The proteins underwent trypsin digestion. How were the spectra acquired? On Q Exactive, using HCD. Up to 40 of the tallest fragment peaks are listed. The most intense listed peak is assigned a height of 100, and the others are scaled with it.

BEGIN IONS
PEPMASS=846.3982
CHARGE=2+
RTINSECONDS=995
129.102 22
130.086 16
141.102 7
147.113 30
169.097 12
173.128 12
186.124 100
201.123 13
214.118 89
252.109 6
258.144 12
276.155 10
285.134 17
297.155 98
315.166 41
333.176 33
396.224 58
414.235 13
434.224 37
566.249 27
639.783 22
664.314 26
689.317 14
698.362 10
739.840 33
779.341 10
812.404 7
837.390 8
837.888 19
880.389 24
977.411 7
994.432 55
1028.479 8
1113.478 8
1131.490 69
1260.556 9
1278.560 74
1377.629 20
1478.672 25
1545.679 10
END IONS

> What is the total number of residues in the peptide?
The peptide is 15 residues long.

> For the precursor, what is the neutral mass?
By the relation M = (m/z − 1.00728) × 2, M is 1690.782 Da.

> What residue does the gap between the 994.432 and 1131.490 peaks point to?
Observed 137.058, residue mass 137.059, matched to histidine (H).

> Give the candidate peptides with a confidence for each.
NVTVFHNTDTETGEK (secure, 99%)

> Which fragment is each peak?
y1 (147.113), y2 (276.155), y3 (333.176), y4 (434.224), y6 (664.314), y7 (779.341), y8 (880.389), y9 (994.432), y10 (1131.490), y10(2+) (566.249), y11 (1278.560), y11(2+) (639.783), y12 (1377.629), y12(2+) (689.317), y13 (1478.672), y13(2+) (739.840), b2 (214.118), b3 (315.166), b4 (414.235), b6 (698.362), b7 (812.404), b9 (1028.479), b14 (1545.679), y1-18 (129.102), y1-17 (130.086), y2-18 (258.144), y9-17 (977.411), y10-18 (1113.478), y11-18 (1260.556), b3-18 (297.155), b4-18 (396.224), a2 (186.124), precursor-18(2+) (837.390), precursor-17(2+) (837.888), int(VT-28) (173.128), int(VT) (201.123), int(HN) (252.109), int(FH) (285.134)

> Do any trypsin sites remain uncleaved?
Zero.

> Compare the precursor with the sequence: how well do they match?
That is an error of +1.2 ppm, since the calculated m/z is 846.3972.

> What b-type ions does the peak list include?
b2, b3, b4, b6, b7, b9 and b14.